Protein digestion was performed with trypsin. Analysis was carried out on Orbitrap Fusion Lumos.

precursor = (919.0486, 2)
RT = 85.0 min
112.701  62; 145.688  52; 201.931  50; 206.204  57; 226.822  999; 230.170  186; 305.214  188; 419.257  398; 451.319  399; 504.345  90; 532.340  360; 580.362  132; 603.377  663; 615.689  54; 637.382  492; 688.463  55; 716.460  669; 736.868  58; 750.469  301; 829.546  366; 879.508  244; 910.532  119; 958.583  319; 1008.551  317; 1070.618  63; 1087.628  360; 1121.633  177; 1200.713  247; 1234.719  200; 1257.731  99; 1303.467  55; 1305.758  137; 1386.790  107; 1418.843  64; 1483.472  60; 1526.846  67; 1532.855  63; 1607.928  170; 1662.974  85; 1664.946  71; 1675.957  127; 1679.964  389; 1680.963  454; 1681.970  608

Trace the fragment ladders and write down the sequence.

Precursor m/z = 919.0486, charge = 2+, neutral mass = 1836.083 Da.

y series, C-terminal end first, starting from the mass of water plus a proton (19.018):
y1 451.319: +432.301 = K(+304.21)
y2 580.362: +129.043 = E
y3 637.382: +57.020 = G
y4 750.469: +113.087 = L/I
y5 879.508: +129.039 = E
y6 1008.551: +129.043 = E
y7 1121.633: +113.082 = L/I
y8 1234.719: +113.086 = L/I
y9 1305.758: +71.039 = A
y10 1418.843: +113.085 = L/I
Intact peptide (MH+) less the final y ion: 418.25 = N with the terminal +304.21

Here is the b series, read from the N-terminus and starting from a proton (1.007):
b1 419.257: +418.250 = N with the terminal +304.21
b2 532.340: +113.083 = L/I
b3 603.377: +71.037 = A
b4 716.460: +113.083 = L/I
b5 829.546: +113.086 = L/I
b6 958.583: +129.037 = E
b7 1087.628: +129.045 = E
b8 1200.713: +113.085 = L/I
b9 1257.731: +57.018 = G
Remaining mass between the last b ion and MH+ - H2O: 561.35 = maybe E + K(+304.21); order not shown

Assigned peptide (tmtpro)-NLALLEELGEK(tmtpro), theoretical mass 1836.085 Da. The ladders do not distinguish L from I.

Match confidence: 0.99
Peak annotations: 716.46 [b_4], 603.38 [b_3], 637.38 [y_3], 451.32 [y_1], 419.26 [b_1], 829.55 [b_5], 532.34 [b_2], 1087.63 [b_7], 958.58 [b_6], 1008.55 [y_6], 750.47 [y_4], 1200.71 [b_8], 879.51 [y_5], 1234.72 [y_8], 305.21 [cleaved tag], 1121.63 [y_7], 1305.76 [y_9], 580.36 [y_2], 910.53 [prec-NH3++], 1257.73 [b_9], 504.35 [a_2], 1418.84 [y_10], 688.46 [a_4]